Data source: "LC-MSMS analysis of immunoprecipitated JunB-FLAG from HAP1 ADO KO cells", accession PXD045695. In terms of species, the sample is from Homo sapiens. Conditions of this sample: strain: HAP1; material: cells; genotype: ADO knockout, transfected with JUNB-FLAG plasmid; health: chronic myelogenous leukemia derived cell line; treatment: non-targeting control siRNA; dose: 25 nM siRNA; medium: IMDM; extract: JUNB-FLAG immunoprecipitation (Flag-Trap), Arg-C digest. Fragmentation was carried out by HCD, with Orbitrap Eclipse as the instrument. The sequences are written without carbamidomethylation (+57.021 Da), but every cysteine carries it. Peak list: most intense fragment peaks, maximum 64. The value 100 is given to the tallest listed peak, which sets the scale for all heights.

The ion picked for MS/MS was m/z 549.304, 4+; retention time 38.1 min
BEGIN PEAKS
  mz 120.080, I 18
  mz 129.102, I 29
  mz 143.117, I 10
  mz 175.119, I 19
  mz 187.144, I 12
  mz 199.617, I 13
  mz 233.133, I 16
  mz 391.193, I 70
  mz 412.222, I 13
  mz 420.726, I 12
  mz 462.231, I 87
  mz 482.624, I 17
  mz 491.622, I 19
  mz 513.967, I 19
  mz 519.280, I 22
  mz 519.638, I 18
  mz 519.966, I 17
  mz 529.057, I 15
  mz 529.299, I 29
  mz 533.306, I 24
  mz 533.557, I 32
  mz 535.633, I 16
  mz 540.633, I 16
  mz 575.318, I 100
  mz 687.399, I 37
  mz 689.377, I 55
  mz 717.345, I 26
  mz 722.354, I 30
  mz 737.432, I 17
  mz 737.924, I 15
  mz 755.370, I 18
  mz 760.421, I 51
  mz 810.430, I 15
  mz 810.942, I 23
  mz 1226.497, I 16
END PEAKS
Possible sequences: {"KNGIIKTDKVFEVM(ox)LATDR": "good, 90%"}
Modifications: oxidation on M14
Formula: C96H164N26O30S
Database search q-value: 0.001
Neutral mass: 2193.187 Da
Residues the ladder does not order: N2-E12, T17-D18
Fragment annotation: 120.080 [imm F] | 175.119 [y1] | 391.193 [y3] | 462.231 [y4] | 491.622 [b13 3+] | 533.306 [precursor-CH4SO 4+] | 533.557 [precursor-CH4SO 4+ M+1] | 540.633 [b14 3+] | 575.318 [y5] | 687.399 [b12 2+] | 689.377 [y18 3+] | 722.354 [y6] | 810.430 [b14 2+]